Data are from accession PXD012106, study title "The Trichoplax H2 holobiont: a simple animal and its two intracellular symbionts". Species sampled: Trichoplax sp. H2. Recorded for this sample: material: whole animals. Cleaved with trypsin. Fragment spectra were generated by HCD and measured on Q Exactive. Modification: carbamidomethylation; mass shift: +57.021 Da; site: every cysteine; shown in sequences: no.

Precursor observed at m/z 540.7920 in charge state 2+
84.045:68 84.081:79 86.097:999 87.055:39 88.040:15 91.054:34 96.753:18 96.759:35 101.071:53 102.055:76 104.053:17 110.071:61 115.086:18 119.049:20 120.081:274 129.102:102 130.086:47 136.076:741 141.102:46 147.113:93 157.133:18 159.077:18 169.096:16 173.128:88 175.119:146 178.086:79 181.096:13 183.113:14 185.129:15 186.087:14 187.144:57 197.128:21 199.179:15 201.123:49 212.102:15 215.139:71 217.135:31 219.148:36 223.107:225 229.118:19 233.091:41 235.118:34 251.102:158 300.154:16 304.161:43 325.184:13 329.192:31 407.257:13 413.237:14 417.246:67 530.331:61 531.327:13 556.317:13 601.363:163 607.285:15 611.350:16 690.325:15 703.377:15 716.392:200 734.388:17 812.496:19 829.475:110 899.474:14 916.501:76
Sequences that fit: {"LTYFNIPGR": "80%", "something else": "20%"}
Precursor neutral mass: 1079.569 Da
Identified fragments:
86.097: immonium L/I
87.055: immonium N
120.081: immonium F
136.076: immonium Y
175.119: y(1)
187.144: a(2)
197.128: b(2)-18
215.139: b(2)
325.184: internal NIP
329.192: y(3)
556.317: y(5)
703.377: y(6)
734.388: b(6)-18